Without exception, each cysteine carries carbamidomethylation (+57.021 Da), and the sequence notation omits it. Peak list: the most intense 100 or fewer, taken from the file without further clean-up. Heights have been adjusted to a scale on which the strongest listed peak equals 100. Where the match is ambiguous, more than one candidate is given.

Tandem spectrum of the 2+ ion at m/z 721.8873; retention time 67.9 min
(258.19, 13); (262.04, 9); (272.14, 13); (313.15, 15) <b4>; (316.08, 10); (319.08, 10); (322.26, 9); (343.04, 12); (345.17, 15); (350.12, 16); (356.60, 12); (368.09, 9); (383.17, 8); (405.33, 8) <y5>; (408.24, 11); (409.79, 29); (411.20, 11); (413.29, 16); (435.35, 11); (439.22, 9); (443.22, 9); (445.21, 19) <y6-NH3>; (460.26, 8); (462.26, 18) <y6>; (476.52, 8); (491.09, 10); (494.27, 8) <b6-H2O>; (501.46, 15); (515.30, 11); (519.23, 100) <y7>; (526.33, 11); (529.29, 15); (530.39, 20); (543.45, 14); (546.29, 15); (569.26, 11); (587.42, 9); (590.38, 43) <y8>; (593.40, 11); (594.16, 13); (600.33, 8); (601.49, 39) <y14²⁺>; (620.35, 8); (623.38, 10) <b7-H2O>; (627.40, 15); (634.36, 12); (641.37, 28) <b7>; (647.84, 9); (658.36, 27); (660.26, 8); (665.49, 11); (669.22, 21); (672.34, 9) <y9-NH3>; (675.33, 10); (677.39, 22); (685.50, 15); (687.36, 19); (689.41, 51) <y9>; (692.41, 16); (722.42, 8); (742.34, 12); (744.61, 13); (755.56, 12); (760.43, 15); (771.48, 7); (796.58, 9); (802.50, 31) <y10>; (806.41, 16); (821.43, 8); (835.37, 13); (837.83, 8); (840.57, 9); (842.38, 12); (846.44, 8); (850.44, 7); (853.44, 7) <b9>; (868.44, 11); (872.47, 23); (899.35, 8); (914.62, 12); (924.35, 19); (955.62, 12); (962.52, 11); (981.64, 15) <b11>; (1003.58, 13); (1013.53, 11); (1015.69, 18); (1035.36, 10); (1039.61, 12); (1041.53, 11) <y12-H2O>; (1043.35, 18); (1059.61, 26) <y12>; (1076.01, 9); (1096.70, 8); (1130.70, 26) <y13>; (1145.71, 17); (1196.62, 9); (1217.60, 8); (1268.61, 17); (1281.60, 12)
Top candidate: AVAAAQEIVAGGSGGGK
Reliability: 0.99
Mods: none
Mass error: +5.2 ppm
Share of listed intensity explained: 31%
Cleavages seen: 9 of 16
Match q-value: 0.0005
Precursor neutral mass: 1441.760 Da
Order not fixed by the main ion series: A1-A3, Q6-E7, S13-K17

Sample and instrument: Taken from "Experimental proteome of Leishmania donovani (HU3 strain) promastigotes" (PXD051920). The material is from Leishmania donovani. Recorded for this sample: strain: HU3; material: promastigote cells; time: mid-logarithmic growth phase; medium: RPMI with 10% fetal bovine serum and hemin. Digested with trypsin. Note that the instrument was LTQ Orbitrap Velos. MS2 resolution: low (0.5 m/z tolerance).